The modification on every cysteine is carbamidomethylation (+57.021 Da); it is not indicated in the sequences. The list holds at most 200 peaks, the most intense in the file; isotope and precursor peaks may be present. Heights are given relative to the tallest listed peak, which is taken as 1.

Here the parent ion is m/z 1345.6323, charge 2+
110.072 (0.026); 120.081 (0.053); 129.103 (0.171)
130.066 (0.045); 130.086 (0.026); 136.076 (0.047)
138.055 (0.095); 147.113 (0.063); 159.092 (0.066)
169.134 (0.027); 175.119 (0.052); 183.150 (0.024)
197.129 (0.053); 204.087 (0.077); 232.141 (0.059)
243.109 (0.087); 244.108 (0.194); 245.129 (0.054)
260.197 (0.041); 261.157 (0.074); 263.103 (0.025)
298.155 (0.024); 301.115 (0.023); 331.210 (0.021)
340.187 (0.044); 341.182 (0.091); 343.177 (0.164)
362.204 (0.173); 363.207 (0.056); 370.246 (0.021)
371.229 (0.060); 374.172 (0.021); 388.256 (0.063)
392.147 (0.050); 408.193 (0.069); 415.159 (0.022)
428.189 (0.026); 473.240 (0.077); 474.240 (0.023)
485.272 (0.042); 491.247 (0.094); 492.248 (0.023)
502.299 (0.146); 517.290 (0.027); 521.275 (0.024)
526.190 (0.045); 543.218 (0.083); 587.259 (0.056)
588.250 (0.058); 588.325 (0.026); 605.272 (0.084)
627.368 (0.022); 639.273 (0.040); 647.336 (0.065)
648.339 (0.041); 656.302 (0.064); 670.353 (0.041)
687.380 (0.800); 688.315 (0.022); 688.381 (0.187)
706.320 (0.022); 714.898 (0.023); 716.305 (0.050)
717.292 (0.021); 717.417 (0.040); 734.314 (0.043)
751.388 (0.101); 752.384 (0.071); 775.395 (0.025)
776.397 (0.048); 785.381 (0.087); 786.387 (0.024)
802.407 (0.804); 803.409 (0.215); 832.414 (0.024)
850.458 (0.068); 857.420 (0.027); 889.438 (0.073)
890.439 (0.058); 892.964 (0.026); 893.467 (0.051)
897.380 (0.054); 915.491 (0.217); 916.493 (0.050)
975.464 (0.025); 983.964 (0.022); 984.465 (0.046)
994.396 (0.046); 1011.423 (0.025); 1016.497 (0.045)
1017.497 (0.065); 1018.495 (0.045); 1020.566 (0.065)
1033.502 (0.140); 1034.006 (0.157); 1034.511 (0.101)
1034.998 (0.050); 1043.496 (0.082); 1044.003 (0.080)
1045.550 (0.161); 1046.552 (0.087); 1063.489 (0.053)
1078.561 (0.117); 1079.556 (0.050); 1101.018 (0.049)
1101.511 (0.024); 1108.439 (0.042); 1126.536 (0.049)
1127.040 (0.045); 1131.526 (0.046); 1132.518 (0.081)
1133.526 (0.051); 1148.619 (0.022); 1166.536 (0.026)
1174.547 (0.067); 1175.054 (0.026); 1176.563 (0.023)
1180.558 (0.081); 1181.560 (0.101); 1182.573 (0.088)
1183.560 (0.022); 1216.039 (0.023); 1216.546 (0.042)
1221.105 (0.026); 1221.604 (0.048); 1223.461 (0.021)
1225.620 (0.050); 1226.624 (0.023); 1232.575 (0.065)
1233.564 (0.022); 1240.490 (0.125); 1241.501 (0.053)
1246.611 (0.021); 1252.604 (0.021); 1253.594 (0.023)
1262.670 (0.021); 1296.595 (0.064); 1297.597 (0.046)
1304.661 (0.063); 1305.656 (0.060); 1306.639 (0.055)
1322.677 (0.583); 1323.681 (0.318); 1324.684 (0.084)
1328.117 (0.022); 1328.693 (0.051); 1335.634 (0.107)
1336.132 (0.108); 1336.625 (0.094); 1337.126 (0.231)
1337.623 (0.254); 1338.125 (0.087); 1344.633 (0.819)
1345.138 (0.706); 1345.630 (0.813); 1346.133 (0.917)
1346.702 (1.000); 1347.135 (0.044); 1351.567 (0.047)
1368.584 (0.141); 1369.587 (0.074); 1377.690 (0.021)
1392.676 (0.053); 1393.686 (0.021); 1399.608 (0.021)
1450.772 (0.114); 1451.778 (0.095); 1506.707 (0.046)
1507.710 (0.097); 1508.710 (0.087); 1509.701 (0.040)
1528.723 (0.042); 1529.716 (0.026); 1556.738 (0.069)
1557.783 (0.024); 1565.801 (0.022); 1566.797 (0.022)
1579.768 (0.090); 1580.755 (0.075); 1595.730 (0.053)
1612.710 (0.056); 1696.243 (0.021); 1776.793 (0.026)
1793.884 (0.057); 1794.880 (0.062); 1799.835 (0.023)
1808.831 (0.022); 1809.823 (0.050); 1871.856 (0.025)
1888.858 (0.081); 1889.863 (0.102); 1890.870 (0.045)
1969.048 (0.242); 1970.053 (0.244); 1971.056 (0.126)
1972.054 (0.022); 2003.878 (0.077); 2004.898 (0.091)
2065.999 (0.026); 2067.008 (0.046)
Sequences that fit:
- WGVFDEYNNDKPFYIN(+0.98)GQNQIK, probability 98%
PTMs: deamidation on N16
Monoisotopic mass: 2689.2449 Da
Mass error: +1.9 ppm
Matched intensity: 52%
Cleavages seen: 19 of 21
Order not fixed by the main ion series: W1-G2, G17-Q18
Interpreted peaks:
ion	m/z
y1	147.113
y2	260.197
y3	388.256
y4	502.299
y6	687.380
y7	802.407
y8	915.491
y9	1078.561
y10	1225.620
y11	1322.677
y12	1450.772
y13	1565.801
y15	1793.884
y17^2	1043.496
y18^2	1101.018
y19^2	1174.547
b2	244.108
b3	343.177
b5	605.272
b6	734.314
b7	897.380
b8	1011.423
b10	1240.490
b11	1368.584
b13	1612.710
b15	1888.858
b16	2003.878
b20^2	1216.039
y1-H2O	129.103
y1-NH3	130.086
y3-H2O	370.246
y3-NH3	371.229
y4-NH3	485.272
y6-NH3	670.353
y7-NH3	785.381
b5-H2O	587.259
b6-H2O	716.305
b8-NH3	994.396
b9-NH3	1108.439
b10-NH3	1223.461
b11-NH3	1351.567
a6	706.320
precursor-NH3^2	1337.126
precursor^2	1345.630
internal-QN	243.109
internal-PF	245.129
internal-FD	263.103
internal-N(+0.98)GQ	301.115
internal-DKP	341.182
internal-FDE	392.147
internal-PFY	408.193
internal-N(+0.98)GQN	415.159
internal-GQNQ	428.189
internal-PFYI	521.275
immonium F	120.081
immonium Y	136.076
immonium W	159.092
y6 13C	688.381
y7-NH3 13C	786.387
y7 13C	803.409
y8 13C	916.493
y17^2 13C	1044.003
y9 13C	1079.556
y18^2 13C	1101.511
y19^2 13C	1175.054
b20^2 13C	1216.546
y10 13C	1226.624
b10 13C	1241.501
y11 13C	1323.681
y11 13C2	1324.684
precursor-NH3^2 13C	1337.623
precursor-NH3^2 13C2	1338.125
precursor^2 13C	1346.133
b11 13C	1369.587
y12 13C	1451.778
y13 13C	1566.797
y15 13C	1794.880
b15 13C	1889.863
b15 13C2	1890.870
b16 13C	2004.898

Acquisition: Organism: Homo sapiens. Recorded for this sample: material: bladder tissue; method: LC-MS/MS, Q Exactive HF. The enzyme used for digestion was trypsin. Fragmentation = HCD.